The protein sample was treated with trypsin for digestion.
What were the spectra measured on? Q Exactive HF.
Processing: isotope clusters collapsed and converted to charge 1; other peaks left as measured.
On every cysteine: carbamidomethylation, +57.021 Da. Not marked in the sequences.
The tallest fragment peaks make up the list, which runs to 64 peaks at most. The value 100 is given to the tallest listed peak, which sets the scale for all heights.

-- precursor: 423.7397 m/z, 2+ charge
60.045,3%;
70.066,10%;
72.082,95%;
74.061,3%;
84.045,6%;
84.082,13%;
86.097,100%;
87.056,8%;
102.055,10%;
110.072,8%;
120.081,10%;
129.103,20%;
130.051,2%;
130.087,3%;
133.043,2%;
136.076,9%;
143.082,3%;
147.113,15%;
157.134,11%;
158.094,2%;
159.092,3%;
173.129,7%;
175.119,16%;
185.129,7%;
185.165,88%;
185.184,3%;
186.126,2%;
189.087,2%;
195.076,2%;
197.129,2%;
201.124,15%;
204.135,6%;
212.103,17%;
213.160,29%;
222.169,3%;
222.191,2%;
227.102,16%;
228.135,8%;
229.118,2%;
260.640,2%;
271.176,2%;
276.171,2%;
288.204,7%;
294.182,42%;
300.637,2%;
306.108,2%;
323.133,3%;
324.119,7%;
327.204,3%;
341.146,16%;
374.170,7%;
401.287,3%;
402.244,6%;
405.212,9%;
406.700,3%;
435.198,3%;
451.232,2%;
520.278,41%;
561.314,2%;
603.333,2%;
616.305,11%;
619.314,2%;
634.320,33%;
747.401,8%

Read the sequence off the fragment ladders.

Precursor m/z 423.7397, charge 2+, neutral mass 845.465 Da.

The y-ion series, read from the C-terminus, with a start of 19.018 (water plus a proton):
y1 147.113: +128.095 = K
y2 294.182: +147.069 = F
y4 520.278: +226.096 = possibly E + P (order not shown)
y5 634.320: +114.042 = N
y6 747.401: +113.081 = L/I
From the last y ion up to MH+: 99.07 = V

b series read N-terminus first; origin at a proton (1.007):
b2 213.160: +212.153 = possibly L/I + V (order not shown)
b3 327.204: +114.044 = N

The steps fix VLN[226.096 Da]FK, where a mass stands for residues that they leave open. L stands for leucine or isoleucine, which have the same mass.

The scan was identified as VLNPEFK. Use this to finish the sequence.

The gap of 226.096 is PE, calculated 226.095.
Calculated mass 845.465 Da; observed 845.465 Da.

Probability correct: 95%
Explained peaks: P immonium = 70.066 | V immonium = 72.082 | E-H2O immonium = 84.045 | K-NH3 immonium = 84.082 | L/I immonium = 86.097 | N immonium = 87.056 | E immonium = 102.055 | F immonium = 120.081 | y1-H2O = 129.103 | y1-NH3 = 130.087 | y1 = 147.113 | a2 = 185.165 | internal-NP = 212.103 | b2 = 213.160 | internal-PE = 227.102 | internal-LN = 228.135 | y4++ = 260.640 | y2-H2O = 276.171 | y2 = 294.182 | internal-NPE-H2O = 323.133 | b3 = 327.204 | internal-NPE = 341.146 | internal-PEF = 374.170 | y3-H2O = 405.212 | y4 = 520.278 | y5-H2O = 616.305 | y5 = 634.320 | y6 = 747.401